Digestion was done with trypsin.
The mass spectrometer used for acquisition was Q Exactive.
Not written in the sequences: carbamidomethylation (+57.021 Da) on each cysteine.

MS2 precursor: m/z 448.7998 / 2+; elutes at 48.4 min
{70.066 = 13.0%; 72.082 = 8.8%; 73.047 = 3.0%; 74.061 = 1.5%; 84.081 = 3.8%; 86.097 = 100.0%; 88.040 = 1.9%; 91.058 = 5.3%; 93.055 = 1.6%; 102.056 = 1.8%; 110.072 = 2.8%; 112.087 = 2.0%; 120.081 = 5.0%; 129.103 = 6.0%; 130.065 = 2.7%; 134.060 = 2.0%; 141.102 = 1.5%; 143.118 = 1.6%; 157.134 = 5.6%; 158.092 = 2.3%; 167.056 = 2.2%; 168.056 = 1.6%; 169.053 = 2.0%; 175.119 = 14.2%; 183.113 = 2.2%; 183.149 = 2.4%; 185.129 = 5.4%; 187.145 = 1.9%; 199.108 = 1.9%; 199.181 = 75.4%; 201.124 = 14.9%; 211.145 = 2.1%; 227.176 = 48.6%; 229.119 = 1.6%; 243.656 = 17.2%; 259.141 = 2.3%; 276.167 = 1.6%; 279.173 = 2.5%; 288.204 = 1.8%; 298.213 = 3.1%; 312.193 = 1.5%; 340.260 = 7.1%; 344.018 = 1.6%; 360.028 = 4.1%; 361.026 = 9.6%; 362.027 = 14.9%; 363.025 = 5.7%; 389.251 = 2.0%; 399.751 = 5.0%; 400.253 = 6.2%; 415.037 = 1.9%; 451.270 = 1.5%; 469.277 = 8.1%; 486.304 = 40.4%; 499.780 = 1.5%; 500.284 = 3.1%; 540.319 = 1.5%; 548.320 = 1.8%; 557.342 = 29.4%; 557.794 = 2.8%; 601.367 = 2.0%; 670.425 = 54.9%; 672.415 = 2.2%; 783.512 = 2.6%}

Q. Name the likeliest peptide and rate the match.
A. LLLAPLTR
Est. probability: 99%
Other possibilities: none

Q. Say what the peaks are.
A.
m/z 70.066: imm. P
m/z 74.061: imm. T
m/z 86.097: imm. L/I
m/z 112.087: imm. R-NH3
m/z 157.134: int(LA-CO)
m/z 158.092: y1-NH3
m/z 175.119: y1
m/z 183.149: int(PL-CO)
m/z 185.129: int(LA)
m/z 199.181: a2
m/z 211.145: int(PL)
m/z 227.176: b2
m/z 243.656: y4^2
m/z 259.141: y2-NH3
m/z 276.167: y2
m/z 279.173: y5^2
m/z 298.213: int(LLA)
m/z 312.193: int(PLT)
m/z 340.260: b3
m/z 389.251: y3
m/z 469.277: y4-NH3
m/z 486.304: y4
m/z 540.319: y5-NH3
m/z 557.342: y5
m/z 670.425: y6
m/z 783.512: y7

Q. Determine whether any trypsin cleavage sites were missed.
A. No.

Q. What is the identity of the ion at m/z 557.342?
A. mz=557.342; ion=y5; description=the last 5 residues (APLTR), charge 1+